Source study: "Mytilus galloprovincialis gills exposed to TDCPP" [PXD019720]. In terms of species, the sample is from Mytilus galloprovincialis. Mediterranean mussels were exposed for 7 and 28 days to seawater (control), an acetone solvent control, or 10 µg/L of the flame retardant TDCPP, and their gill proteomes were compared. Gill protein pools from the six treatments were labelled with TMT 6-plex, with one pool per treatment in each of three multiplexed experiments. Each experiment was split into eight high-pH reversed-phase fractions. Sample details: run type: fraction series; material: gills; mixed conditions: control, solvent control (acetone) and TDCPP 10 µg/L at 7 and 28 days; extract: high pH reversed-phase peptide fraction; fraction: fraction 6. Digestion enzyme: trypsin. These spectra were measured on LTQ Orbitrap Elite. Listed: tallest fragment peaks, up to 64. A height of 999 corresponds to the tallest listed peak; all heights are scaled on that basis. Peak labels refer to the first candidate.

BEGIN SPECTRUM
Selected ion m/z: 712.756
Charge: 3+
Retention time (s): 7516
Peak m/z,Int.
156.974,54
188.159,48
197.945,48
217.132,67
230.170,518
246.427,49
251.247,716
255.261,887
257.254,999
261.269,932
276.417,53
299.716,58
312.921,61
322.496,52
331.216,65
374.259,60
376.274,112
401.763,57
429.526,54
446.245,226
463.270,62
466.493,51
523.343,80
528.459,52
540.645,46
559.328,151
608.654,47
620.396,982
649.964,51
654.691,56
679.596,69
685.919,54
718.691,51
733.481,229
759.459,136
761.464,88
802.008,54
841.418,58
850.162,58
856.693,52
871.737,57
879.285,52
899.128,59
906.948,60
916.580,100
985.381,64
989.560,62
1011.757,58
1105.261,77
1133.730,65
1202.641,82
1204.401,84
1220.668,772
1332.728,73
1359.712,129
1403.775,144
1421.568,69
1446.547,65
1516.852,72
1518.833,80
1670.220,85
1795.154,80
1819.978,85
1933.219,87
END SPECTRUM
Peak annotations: 376.27 -> y_1, 523.34 -> y_2, 620.40 -> y_3, 733.48 -> y_4, 1220.67 -> y_9, 331.22 -> b_1, 446.25 -> b_2, 559.33 -> b_3, 916.58 -> b_4, 1403.78 -> b_9, 1516.85 -> b_10, 230.17 -> whole tag
Assignment: [TMT6plex]-TDLK[TMT6plex]PSSSELPFK[TMT6plex] 99%
Modified residues: a TMT 6/10/11-plex tag on the N-terminus, a TMT 6/10/11-plex tag on K4 and a TMT 6/10/11-plex tag on K13; Molecular formula: C89[13C]12H165N18[15N]3O28; Share of listed intensity explained: 34%